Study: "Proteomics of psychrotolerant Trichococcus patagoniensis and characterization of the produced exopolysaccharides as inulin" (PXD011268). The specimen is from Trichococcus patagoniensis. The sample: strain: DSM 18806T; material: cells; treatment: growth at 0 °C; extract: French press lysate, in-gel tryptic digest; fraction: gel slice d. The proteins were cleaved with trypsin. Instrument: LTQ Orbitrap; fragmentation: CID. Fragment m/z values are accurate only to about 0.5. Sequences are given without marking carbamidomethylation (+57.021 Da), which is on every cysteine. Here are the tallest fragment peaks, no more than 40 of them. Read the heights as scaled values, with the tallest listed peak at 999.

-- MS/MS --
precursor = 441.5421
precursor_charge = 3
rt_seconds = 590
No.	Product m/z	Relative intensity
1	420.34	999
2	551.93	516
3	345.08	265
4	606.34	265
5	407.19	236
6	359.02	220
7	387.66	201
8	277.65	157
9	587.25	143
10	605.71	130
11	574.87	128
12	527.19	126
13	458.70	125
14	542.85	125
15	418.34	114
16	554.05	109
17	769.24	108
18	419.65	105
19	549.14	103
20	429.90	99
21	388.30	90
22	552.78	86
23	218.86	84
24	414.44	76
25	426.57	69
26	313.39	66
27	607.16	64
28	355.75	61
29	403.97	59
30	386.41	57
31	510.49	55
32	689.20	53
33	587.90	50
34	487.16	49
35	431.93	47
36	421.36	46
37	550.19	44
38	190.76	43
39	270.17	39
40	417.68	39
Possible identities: {"LRHM[Oxidation]YGMNER": "99%"}
PTMs: oxidation on M4
Formula: C54H87N19O16S2
Mass error: +1.9 ppm
Bond coverage: 9 of 9
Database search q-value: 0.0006
Source protein: Small ribosomal subunit protein uS4 (rpsD, A0A2T5IR70)
Neutral mass: 1321.604 Da
Order not fixed by the main ion series: none
Fragment matches:
418.34 → y3 +NER
549.14 → y4 +M
606.34 → y5 +G
769.24 → y6 +Y
458.70 → y7²⁺ +M[Oxidation]
527.19 → y8²⁺ +H
605.71 → y9²⁺ +R
403.97 → y9³⁺
270.17 → b2 +LR
407.19 → b3 +H
554.05 → b4 +M[Oxidation]
277.65 → b4²⁺
359.02 → b5²⁺ +Y
387.66 → b6²⁺ +G
510.49 → b8²⁺ +MN
574.87 → b9²⁺ +E
550.19 → y4 iso1
607.16 → y5 iso1